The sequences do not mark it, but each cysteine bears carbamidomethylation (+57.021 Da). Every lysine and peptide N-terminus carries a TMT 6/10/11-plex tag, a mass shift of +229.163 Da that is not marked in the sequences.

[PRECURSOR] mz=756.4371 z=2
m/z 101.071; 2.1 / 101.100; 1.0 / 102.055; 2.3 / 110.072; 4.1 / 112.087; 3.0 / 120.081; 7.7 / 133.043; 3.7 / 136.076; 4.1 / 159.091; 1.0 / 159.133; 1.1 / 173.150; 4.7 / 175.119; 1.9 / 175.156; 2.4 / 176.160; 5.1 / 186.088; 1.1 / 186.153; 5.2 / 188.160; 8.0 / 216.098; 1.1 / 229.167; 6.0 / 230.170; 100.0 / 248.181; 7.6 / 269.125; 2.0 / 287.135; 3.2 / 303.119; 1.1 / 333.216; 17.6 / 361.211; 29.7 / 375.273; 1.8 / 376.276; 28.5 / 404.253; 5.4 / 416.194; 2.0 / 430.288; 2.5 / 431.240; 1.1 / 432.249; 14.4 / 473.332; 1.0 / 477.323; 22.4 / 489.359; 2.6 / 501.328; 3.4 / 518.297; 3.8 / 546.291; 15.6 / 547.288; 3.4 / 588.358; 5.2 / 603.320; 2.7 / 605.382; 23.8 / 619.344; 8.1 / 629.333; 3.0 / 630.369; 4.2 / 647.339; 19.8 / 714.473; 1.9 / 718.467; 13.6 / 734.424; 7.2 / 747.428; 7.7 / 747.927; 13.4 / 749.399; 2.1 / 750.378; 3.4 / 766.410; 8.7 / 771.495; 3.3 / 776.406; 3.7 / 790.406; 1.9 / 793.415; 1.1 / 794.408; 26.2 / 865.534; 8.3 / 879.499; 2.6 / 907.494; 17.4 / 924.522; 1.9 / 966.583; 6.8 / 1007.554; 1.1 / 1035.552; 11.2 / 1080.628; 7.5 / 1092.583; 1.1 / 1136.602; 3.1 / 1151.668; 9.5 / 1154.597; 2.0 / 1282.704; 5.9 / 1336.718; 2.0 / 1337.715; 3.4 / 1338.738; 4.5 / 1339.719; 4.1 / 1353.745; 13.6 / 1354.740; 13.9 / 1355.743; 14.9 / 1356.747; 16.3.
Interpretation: MANTFIQTK, 99%
Monoisotopic mass: 1510.8583 Da | Error: +0.9 ppm | Intensity explained: 70% | From protein: Inter-alpha-trypsin inhibitor heavy chain 2 (ITIH2, A0ABI7Y5K4) | Location: 85-93 | Protein's organism: Felis catus | Neutral mass: 1510.860 Da | Residues whose order the peaks leave open: none
Fragment annotation: 230.170 = tag ion; 361.211 = b1; 376.276 = y1; 794.408 = b5; 605.382 = y3; 477.323 = y2; 647.339 = b4; 333.216 = a1; 907.494 = b6; 546.291 = b3; 432.249 = b2; 718.467 = y4; 747.927 = precursor-NH3++; 1035.552 = b7; 1151.668 = y8; 766.410 = a5; 865.534 = y5; 619.344 = a4; 120.081 = immonium F; 747.428 = precursor-H2O++; 1080.628 = y7; 966.583 = y6; 404.253 = a2; 588.358 = y3-NH3; 518.297 = a3; 287.135 = internal ANT; 1136.602 = b8; 629.333 = b4-H2O; 879.499 = a6; 101.071 = immonium Q; 269.125 = internal ANT-H2O; 216.098 = internal NT; 186.088 = internal AN; 1007.554 = a7

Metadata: organism=Felis catus. The sample: material: serum. The enzyme used for digestion was trypsin. Spectra from Q Exactive.